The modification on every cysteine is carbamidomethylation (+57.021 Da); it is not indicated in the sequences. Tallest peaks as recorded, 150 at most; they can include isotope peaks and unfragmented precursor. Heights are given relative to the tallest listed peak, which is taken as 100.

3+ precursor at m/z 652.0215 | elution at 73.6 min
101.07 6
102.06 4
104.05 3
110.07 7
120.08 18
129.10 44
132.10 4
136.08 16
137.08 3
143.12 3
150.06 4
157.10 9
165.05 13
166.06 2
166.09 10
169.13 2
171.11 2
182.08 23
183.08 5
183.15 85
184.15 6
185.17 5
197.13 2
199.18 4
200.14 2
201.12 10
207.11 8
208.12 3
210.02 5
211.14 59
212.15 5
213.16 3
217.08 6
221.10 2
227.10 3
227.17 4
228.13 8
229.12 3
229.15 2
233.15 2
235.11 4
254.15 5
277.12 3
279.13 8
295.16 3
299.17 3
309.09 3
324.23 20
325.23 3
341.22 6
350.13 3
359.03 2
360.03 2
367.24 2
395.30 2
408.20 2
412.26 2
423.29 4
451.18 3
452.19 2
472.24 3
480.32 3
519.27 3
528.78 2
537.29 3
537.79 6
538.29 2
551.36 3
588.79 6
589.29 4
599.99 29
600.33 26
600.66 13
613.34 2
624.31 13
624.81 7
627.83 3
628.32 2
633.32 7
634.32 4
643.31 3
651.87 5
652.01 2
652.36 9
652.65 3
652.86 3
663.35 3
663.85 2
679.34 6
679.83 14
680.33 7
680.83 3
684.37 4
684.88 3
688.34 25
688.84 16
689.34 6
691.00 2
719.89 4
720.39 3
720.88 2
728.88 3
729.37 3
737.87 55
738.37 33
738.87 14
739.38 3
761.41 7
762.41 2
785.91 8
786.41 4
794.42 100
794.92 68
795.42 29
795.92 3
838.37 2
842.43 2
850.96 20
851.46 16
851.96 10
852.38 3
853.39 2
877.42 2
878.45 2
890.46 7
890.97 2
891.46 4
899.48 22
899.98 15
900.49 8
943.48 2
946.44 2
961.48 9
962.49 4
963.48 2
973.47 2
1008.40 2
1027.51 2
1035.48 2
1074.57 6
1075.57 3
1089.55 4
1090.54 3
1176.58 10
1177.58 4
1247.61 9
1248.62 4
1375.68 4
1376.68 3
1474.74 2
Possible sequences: {"GVPIIVQASQAEKNRAAAM": "secure"}
Elemental formula: C83H144N26O26S; Monoisotopic mass: 1953.0466 Da; Precursor mass error: -2.0 ppm; Bonds covered: 15 of 18; Source protein: RNA-binding protein 39 (RBM39, Q14498); Position in protein: 220-238; Protein's organism: Homo sapiens; Precursor neutral mass: 1953.043 Da; Peptide ends: one end was not made by the enzyme
Ions assigned: 101.07 is immonium Q; 102.06 is immonium E; 104.05 is immonium M; 129.10 is a2; 150.06 is y1; 157.10 is b2; 169.13 is int VP-CO; 183.15 is int PI-CO; 184.15 is int PI-CO isotope; 185.17 is int IV-CO; 197.13 is int VP; 199.18 is int II-CO; 200.14 is int VQ-CO; 211.14 is int PI; 212.15 is int PI isotope; 213.16 is int IV; 221.10 is y2; 227.17 is int II; 228.13 is int VQ; 254.15 is b3; 299.17 is int VQA; 324.23 is int PII; 325.23 is int PII isotope; 341.22 is int IVQ; 367.24 is b4; 412.26 is int IVQA; 423.29 is int VPII; 472.24 is y9-H2O²⁺; 480.32 is b5; 519.27 is y5; 551.36 is int PIIVQ; 588.79 is y11²⁺; 589.29 is y11²⁺ isotope; 599.99 is y17³⁺; 600.33 is y17³⁺ isotope; 600.66 is y17³⁺ 2nd isotope; 624.31 is y12²⁺; 624.81 is y12²⁺ isotope; 633.32 is y6; 634.32 is y6 isotope; 679.34 is y13-H2O²⁺; 679.83 is y13-NH3²⁺; 680.33 is y13-NH3²⁺ isotope; 680.83 is y13-NH3²⁺ 2nd isotope; 688.34 is y13²⁺; 688.84 is y13²⁺ isotope; 689.34 is y13²⁺ 2nd isotope; 729.37 is y14-NH3²⁺; 737.87 is y14²⁺; 738.37 is y14²⁺ isotope; 738.87 is y14²⁺ 2nd isotope; 739.38 is y14²⁺ 3rd isotope; 761.41 is y7; 762.41 is y7 isotope; 785.91 is y15-NH3²⁺; 786.41 is y15-NH3²⁺ isotope; 794.42 is y15²⁺; 794.92 is y15²⁺ isotope; 795.42 is y15²⁺ 2nd isotope; 795.92 is y15²⁺ 3rd isotope; 850.96 is y16²⁺; 851.46 is y16²⁺ isotope; 851.96 is y16²⁺ 2nd isotope; 890.46 is y8; 890.97 is y17-NH3²⁺; 891.46 is y8 isotope; 899.48 is y17²⁺; 899.98 is y17²⁺ isotope; 900.49 is y17²⁺ 2nd isotope; 943.48 is y9-H2O; 961.48 is y9; 962.49 is y9 isotope; 963.48 is y9 2nd isotope; 1089.55 is y10; 1176.58 is y11; 1177.58 is y11 isotope; 1247.61 is y12; 1248.62 is y12 isotope; 1375.68 is y13; 1474.74 is y14

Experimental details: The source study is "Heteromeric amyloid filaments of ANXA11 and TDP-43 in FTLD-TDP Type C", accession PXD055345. The specimen is from Homo sapiens. The sample: material: prefrontal cortex, sarkosyl-insoluble filament extract; clinical group: FTLD-TDP type C; extract: sarkosyl-insoluble, chymotrypsin digest; fraction: 1. The digest was prepared with chymotrypsin. Mass spectrometer Q Exactive Plus, fragmentation HCD.